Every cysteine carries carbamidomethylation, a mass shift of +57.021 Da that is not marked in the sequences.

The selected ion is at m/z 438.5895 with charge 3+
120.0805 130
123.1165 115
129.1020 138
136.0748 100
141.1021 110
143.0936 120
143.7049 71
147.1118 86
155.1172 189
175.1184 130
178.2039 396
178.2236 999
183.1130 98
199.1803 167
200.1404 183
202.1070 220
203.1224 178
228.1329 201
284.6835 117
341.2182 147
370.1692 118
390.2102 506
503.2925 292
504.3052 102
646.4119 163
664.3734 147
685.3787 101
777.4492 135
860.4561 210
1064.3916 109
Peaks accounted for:
175.1184  y(1) +R
390.2102  y(3) +SQ
503.2925  y(4) +I
860.4561  y(6) +DK[GG]
228.1329  b(2) +IN
341.2182  b(3) +L
200.1404  a(2)
Leading candidate: INLIDK[GG]ISQR, 99%
Mods: a diglycine remnant of ubiquitin on K6
Calculated mass: 1312.7463 Da
Precursor mass error: +0.3 ppm
Explained intensity: 29%
Backbone bonds with an ion: 6 of 9
From protein: Sorting nexin-7 (SNX7, Q9UNH6)
Position in protein: 200-209
Taxon: Homo sapiens

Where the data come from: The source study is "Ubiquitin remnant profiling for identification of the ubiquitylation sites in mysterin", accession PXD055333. Taxonomy: Homo sapiens. The sample: strain: HEK293T; material: cells; genotype: mysterin ATPase mutant (K2426A/K2775A) overexpression; extract: K-ε-GG ubiquitin remnant peptide enrichment. Cleavage enzyme: trypsin. MS instrument: Orbitrap Fusion Lumos | fragmentation: HCD.